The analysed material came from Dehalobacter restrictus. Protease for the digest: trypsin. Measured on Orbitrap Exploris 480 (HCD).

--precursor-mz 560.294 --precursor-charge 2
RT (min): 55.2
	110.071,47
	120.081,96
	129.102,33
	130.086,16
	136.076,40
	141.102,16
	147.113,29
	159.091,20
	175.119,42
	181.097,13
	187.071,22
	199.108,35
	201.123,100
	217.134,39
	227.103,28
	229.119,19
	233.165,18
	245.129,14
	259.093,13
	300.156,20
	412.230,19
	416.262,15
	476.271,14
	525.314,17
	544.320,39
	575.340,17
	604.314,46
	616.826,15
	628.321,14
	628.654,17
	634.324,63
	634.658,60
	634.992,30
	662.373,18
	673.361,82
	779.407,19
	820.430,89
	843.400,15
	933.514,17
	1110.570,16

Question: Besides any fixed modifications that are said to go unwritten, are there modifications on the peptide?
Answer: No.

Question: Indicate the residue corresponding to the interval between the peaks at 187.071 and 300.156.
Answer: The spacing comes out at 113.085. That corresponds to leucine or isoleucine (L/I), residue mass 113.084.

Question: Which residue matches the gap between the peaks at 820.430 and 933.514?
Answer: With a residue mass of 113.084, leucine or isoleucine (L/I) matches the gap of 113.084.

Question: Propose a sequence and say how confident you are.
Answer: ADLFEQQIR, probability 0.99

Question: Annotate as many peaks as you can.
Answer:
- F immonium, 120.081
- y1, 175.119
- b2, 187.071
- b3, 300.156
- y3, 416.262
- y4, 544.320
- y5, 673.361
- y6, 820.430
- y7, 933.514